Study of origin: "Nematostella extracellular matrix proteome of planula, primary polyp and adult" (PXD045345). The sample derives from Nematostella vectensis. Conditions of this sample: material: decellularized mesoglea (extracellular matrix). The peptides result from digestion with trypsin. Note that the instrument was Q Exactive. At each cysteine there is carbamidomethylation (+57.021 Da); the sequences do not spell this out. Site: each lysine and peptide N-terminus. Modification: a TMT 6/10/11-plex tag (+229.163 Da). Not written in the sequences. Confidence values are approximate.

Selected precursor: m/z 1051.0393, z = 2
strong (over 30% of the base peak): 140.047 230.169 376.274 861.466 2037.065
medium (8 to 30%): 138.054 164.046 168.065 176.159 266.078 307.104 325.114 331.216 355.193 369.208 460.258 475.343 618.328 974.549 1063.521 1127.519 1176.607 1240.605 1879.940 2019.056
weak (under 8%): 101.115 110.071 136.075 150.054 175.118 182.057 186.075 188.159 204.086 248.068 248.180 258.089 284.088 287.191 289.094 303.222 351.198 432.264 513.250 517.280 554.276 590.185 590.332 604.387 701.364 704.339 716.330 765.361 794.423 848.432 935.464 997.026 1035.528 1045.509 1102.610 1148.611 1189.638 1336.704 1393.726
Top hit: TEGTM[Oxidation]FSQIPCEVK
Estimated confidence: very strong
Precursor error: +0.2 ppm; Bond coverage: 12 of 13; Stretches of unproven order: P10-C11
What each peak is:
m/z 230.17: cleaved tag
m/z 303.22: a1
m/z 331.22: b1
m/z 376.27: y1
m/z 432.26: a2
m/z 460.26: b2
m/z 475.34: y2
m/z 517.28: b3
m/z 590.33: a4
m/z 604.39: y3
m/z 618.33: b4
m/z 701.36: b5-64
m/z 765.36: b5
m/z 848.43: b6-64
m/z 861.47: y5
m/z 935.46: b7-64
m/z 974.55: y6
m/z 1063.52: b8-64
m/z 1102.61: y7
m/z 1127.52: b8
m/z 1176.61: b9-64
m/z 1189.64: y8
m/z 1240.61: b9
m/z 1336.70: y9